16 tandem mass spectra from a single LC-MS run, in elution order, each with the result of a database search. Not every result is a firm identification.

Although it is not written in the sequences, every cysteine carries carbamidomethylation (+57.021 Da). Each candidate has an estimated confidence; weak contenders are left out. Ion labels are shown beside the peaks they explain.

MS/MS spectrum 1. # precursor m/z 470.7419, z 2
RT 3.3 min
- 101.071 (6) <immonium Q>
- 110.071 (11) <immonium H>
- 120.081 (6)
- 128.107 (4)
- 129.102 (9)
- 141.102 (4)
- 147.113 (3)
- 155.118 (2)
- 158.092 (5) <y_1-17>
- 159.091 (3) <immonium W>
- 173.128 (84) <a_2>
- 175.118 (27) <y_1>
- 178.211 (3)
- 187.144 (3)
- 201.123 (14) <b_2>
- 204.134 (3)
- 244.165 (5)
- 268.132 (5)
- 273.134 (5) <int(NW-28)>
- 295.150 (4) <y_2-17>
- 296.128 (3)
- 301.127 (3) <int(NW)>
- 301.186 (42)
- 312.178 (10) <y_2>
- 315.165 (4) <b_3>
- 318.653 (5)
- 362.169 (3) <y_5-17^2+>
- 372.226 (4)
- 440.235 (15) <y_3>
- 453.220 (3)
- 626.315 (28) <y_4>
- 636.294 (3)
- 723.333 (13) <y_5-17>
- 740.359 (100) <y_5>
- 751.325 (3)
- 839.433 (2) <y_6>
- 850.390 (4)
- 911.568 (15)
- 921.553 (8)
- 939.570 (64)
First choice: TVNWQHR, very high
PTMs: none | Molecular formula: C41H61N15O11 | Monoisotopic mass: 939.4675 Da | Backbone bonds with an ion: 6 of 6 | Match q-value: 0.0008

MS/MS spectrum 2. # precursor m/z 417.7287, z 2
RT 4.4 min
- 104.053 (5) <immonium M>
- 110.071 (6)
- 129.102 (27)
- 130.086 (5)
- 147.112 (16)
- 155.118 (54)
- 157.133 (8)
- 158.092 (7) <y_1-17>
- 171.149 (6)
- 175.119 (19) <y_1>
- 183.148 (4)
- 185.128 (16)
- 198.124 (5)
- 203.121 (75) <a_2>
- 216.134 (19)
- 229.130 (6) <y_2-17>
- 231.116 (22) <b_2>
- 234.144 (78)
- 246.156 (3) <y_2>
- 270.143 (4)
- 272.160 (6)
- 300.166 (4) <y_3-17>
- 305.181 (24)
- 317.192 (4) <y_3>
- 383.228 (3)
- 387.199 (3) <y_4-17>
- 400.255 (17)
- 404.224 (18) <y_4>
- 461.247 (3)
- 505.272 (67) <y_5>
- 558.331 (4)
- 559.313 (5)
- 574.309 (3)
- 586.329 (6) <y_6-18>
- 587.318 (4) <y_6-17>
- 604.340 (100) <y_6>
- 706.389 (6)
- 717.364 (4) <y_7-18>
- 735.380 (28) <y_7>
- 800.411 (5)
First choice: VMVTSAAR, very high
PTMs: none | Molecular formula: C34H63N11O11S | Monoisotopic mass: 833.4429 Da | Backbone bonds with an ion: 7 of 7 | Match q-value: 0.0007

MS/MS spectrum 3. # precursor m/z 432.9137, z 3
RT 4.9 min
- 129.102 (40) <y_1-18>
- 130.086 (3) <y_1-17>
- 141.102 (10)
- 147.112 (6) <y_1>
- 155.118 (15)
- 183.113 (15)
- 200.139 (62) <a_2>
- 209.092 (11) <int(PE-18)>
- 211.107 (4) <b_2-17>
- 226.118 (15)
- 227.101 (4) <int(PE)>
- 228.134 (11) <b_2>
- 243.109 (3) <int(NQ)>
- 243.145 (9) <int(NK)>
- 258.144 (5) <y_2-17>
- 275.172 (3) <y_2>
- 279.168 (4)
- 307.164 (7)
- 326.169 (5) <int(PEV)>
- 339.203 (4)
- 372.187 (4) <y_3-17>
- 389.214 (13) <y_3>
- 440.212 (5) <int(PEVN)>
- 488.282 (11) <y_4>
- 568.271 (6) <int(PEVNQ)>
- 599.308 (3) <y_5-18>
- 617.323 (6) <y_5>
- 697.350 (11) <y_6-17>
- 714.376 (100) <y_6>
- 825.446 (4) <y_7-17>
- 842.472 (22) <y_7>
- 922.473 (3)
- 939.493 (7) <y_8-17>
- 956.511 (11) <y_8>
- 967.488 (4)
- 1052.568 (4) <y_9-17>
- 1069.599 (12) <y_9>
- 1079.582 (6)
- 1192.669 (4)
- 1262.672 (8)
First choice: NILNKPEVNQK, very high
PTMs: none | Molecular formula: C56H97N17O18 | Monoisotopic mass: 1295.7197 Da | Backbone bonds with an ion: 9 of 10 | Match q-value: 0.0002

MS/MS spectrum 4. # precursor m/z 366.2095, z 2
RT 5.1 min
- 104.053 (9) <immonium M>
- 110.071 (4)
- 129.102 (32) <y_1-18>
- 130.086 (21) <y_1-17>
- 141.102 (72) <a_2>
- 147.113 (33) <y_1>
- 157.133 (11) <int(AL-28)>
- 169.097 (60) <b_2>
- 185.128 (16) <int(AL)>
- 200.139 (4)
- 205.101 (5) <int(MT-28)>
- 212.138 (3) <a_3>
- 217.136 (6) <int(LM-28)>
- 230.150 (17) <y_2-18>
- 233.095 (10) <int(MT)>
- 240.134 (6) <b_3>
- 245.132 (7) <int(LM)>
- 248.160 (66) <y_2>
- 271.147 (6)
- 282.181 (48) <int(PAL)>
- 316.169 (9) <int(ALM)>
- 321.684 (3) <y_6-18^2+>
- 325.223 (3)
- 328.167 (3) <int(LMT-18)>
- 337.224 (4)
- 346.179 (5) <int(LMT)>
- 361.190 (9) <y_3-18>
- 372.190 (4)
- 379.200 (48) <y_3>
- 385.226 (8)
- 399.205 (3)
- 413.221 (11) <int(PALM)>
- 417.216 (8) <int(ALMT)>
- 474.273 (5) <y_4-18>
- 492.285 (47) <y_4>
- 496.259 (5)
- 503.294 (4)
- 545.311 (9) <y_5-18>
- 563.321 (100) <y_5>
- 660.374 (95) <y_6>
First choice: APALMTK, very high
PTMs: none | Molecular formula: C32H58N8O9S | Monoisotopic mass: 730.4047 Da | Backbone bonds with an ion: 6 of 6 | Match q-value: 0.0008

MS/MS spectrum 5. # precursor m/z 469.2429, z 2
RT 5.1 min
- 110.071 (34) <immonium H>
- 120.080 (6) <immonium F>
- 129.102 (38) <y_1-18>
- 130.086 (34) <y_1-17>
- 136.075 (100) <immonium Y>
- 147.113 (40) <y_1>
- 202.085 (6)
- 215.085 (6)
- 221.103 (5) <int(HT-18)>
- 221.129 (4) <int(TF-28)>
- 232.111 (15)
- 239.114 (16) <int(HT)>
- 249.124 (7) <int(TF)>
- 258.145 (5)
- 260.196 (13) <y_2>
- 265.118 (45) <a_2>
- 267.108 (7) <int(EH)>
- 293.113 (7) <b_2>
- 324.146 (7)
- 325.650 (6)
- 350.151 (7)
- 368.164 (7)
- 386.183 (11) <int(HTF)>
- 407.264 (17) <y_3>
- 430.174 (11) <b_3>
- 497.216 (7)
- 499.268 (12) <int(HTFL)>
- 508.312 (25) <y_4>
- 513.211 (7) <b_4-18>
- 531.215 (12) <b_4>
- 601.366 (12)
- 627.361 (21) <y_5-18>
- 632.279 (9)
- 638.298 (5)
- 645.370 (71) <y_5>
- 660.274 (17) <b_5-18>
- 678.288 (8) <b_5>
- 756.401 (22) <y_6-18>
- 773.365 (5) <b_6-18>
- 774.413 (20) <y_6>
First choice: YEHTFLK, very high
PTMs: none | Molecular formula: C45H64N10O12 | Monoisotopic mass: 936.4705 Da | Backbone bonds with an ion: 6 of 6 | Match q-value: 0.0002

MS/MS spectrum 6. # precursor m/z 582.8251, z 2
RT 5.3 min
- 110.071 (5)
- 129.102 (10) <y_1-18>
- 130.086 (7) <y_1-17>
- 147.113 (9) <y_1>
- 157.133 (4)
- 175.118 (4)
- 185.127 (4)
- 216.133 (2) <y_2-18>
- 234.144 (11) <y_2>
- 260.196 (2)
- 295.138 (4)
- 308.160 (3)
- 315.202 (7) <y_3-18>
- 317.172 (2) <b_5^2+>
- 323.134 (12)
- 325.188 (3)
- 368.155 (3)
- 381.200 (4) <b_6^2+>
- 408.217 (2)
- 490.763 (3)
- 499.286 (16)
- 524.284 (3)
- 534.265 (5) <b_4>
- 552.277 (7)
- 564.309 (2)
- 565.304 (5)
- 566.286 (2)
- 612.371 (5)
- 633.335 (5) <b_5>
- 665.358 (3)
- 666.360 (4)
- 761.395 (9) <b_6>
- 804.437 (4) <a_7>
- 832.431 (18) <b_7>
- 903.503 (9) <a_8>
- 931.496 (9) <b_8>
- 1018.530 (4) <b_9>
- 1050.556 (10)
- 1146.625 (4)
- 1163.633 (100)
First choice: RETFVQAVSK, moderate

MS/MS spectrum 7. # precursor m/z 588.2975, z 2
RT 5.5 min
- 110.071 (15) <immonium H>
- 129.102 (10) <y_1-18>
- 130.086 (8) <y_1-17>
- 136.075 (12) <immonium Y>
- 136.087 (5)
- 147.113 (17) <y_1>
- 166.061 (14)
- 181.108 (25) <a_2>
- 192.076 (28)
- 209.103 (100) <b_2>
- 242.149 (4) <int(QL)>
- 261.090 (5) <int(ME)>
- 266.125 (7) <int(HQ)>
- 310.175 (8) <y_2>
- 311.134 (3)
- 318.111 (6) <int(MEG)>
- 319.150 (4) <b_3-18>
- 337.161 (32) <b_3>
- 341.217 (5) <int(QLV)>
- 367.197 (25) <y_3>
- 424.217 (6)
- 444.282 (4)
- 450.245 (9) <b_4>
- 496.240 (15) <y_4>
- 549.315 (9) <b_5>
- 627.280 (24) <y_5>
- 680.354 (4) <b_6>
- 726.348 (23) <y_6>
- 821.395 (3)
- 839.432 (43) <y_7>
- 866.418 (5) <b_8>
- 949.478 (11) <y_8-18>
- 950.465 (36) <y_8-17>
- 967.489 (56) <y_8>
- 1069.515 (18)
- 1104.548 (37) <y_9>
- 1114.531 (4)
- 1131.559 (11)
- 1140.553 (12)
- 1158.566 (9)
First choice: AHQLVMEGYK, very high
PTMs: none | Molecular formula: C52H82N14O15S | Monoisotopic mass: 1174.5805 Da | Backbone bonds with an ion: 9 of 9 | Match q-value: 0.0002

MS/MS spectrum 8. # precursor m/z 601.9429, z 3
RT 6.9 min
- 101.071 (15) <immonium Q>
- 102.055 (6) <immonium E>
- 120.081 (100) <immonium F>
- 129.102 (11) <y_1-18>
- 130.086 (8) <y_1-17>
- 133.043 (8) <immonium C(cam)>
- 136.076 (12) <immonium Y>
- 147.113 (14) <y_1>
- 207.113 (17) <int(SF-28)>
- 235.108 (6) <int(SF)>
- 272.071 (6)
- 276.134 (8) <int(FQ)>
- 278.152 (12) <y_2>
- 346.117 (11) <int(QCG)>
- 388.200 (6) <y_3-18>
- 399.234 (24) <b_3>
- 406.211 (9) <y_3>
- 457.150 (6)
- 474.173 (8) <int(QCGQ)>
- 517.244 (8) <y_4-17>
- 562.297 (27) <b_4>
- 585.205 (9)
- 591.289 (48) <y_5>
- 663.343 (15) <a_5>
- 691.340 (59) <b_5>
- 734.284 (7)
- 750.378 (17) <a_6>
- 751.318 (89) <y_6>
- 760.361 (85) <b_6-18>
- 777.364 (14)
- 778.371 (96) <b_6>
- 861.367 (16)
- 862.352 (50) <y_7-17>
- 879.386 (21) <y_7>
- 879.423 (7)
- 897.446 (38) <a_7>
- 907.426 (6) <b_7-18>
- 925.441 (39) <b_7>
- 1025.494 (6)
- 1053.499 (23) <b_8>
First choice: RLEYESFQCGQQMK, very high
PTMs: only the fixed ones | Molecular formula: C76H118N22O25S2 | Monoisotopic mass: 1802.8080 Da | Backbone bonds with an ion: 10 of 13 | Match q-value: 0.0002

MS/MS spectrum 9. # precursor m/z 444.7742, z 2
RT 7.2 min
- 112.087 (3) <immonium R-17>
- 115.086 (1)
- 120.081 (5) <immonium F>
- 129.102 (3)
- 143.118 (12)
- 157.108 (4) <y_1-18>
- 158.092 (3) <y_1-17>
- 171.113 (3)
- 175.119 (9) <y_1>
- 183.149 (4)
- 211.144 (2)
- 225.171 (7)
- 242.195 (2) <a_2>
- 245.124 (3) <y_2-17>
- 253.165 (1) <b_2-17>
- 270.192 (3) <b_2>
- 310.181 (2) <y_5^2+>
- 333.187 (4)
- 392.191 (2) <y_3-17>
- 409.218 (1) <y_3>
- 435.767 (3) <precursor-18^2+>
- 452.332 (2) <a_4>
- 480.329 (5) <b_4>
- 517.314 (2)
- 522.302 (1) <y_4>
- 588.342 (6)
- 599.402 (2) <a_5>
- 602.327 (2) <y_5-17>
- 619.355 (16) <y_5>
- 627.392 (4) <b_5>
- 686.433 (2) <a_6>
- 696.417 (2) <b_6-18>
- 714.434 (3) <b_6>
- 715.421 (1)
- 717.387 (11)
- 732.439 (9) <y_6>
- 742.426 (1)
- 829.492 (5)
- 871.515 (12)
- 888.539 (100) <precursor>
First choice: RLPIFSR, moderate or RIPLFSR, very low or RLPLFSR, very low

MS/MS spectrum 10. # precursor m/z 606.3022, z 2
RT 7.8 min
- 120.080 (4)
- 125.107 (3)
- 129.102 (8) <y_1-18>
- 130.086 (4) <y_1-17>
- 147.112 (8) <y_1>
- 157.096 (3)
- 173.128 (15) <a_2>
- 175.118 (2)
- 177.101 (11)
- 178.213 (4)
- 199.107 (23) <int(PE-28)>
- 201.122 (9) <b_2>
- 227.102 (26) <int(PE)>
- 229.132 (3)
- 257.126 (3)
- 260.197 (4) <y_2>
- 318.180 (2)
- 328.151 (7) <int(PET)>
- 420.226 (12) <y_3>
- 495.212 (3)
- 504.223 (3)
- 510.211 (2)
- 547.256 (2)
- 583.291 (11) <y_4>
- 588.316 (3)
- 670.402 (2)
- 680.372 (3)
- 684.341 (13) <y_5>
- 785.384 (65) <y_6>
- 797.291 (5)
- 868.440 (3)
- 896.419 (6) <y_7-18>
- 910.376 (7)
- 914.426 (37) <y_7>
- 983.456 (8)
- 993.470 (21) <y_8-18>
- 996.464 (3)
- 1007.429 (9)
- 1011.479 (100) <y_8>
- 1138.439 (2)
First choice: LSPETTYCLK, very high
PTMs: only the fixed ones | Molecular formula: C53H86N12O18S | Monoisotopic mass: 1210.5904 Da | Backbone bonds with an ion: 8 of 9 | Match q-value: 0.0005

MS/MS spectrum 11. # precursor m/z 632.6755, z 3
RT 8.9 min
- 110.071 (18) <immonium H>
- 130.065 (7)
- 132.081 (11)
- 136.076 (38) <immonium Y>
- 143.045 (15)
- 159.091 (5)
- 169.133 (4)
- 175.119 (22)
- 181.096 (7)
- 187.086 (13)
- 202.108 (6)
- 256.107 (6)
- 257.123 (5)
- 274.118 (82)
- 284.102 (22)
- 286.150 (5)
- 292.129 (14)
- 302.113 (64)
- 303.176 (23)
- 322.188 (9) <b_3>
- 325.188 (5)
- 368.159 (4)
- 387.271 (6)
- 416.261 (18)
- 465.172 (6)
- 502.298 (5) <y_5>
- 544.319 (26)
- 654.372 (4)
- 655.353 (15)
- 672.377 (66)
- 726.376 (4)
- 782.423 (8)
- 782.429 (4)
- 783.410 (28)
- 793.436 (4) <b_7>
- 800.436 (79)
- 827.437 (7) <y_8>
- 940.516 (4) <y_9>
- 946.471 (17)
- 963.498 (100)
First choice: ALHPVQFYLTSHGGQLK, high
PTMs: none | Molecular formula: C88H134N24O23 | Monoisotopic mass: 1895.0054 Da | Backbone bonds with an ion: 5 of 16 | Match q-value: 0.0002

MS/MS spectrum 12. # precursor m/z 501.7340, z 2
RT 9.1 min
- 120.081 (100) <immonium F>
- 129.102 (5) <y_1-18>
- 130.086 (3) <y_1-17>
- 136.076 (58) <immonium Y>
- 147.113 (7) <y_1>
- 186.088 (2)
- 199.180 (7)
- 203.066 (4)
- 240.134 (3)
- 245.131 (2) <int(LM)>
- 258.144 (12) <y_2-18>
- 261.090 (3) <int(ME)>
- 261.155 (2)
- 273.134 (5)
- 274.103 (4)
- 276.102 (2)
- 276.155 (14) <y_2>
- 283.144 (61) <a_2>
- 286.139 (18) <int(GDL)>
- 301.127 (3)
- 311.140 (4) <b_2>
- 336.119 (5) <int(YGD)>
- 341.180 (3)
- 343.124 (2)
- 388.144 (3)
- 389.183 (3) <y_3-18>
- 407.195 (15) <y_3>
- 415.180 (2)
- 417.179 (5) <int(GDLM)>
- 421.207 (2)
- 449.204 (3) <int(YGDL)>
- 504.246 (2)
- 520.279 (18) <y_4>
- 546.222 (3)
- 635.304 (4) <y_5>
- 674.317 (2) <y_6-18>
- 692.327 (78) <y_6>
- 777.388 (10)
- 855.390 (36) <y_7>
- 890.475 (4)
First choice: FYGDLMEK, very high
PTMs: none | Molecular formula: C46H67N9O14S | Monoisotopic mass: 1001.4528 Da | Backbone bonds with an ion: 7 of 7 | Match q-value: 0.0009

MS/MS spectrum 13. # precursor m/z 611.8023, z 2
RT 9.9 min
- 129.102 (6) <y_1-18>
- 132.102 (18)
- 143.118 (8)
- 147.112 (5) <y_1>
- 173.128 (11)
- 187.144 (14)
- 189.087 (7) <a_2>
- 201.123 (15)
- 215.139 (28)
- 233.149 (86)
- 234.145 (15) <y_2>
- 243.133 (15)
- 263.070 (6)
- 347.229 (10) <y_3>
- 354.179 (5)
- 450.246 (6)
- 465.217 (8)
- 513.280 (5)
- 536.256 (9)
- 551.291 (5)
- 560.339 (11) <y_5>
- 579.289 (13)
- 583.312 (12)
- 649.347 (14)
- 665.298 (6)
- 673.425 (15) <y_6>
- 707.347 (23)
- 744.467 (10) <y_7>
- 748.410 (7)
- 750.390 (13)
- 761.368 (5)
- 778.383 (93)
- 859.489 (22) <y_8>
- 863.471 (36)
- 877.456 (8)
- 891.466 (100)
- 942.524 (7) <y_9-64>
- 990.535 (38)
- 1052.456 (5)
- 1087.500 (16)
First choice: DTM[+15.9949]DAINVLSK, high
PTMs: oxidation on M3 | Molecular formula: C50H87N13O20S | Monoisotopic mass: 1221.5911 Da | Backbone bonds with an ion: 7 of 10 | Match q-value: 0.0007

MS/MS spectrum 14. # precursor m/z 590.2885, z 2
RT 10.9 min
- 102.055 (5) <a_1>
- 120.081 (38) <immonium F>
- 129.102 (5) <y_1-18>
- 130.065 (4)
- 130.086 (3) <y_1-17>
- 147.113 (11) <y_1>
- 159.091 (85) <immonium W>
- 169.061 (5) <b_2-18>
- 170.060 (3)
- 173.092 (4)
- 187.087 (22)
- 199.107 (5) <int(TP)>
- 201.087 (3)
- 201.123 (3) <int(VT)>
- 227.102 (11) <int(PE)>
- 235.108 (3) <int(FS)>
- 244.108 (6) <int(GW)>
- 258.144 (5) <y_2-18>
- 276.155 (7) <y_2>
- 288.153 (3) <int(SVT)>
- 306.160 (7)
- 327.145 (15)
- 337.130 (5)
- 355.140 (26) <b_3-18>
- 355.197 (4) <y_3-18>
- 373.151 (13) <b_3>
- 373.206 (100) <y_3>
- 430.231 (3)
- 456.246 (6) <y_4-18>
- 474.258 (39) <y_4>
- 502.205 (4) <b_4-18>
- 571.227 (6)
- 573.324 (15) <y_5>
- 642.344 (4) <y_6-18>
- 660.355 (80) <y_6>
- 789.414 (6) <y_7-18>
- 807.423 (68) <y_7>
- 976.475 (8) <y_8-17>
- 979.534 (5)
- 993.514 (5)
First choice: EGWFSVTPEK, very high
PTMs: none | Molecular formula: C55H78N12O17 | Monoisotopic mass: 1178.5608 Da | Backbone bonds with an ion: 7 of 9 | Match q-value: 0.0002

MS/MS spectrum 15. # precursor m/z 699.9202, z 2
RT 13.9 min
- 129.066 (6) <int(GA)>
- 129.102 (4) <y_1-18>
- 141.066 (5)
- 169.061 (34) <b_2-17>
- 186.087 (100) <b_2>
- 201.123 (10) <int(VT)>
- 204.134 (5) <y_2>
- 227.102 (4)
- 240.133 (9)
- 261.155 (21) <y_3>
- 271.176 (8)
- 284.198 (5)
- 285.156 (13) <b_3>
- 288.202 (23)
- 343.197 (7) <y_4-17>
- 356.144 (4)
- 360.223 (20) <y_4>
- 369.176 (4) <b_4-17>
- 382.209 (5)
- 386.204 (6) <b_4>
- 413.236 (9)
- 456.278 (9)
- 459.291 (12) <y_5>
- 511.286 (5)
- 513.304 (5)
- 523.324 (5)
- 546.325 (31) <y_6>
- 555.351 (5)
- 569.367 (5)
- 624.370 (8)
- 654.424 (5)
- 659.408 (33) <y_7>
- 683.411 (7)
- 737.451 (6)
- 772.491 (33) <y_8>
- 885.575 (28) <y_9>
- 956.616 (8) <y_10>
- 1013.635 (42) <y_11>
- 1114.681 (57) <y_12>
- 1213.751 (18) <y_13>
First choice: GQVTGALLLSVVGGK, very high
PTMs: none | Molecular formula: C62H111N17O19 | Monoisotopic mass: 1397.8242 Da | Backbone bonds with an ion: 12 of 14 | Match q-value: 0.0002

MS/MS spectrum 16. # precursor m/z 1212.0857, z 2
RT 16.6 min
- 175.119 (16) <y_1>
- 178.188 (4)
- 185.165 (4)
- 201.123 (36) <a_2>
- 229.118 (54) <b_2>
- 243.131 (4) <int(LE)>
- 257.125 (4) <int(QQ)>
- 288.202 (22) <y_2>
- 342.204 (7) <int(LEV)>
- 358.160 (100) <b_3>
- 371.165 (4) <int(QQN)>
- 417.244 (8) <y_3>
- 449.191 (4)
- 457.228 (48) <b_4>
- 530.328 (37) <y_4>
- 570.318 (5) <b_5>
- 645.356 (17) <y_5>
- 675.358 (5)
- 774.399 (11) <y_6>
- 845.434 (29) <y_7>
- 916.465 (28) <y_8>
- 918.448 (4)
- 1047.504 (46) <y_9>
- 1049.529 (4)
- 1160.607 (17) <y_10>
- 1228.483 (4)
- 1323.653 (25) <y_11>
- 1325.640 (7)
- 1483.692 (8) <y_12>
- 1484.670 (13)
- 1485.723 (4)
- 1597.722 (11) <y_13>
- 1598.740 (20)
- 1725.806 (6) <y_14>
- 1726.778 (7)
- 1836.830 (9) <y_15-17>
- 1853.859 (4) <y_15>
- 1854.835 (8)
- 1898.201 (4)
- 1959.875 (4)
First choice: DLEVIQQNCYLMAAEDLELR, very high
PTMs: only the fixed ones | Molecular formula: C103H167N27O36S2 | Monoisotopic mass: 2422.1508 Da | Backbone bonds with an ion: 18 of 19 | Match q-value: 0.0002

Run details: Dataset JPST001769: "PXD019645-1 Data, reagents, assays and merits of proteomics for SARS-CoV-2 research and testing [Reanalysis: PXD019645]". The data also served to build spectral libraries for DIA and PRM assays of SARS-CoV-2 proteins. Digestion enzyme: trypsin. The mass spectrometer was Orbitrap Fusion Lumos.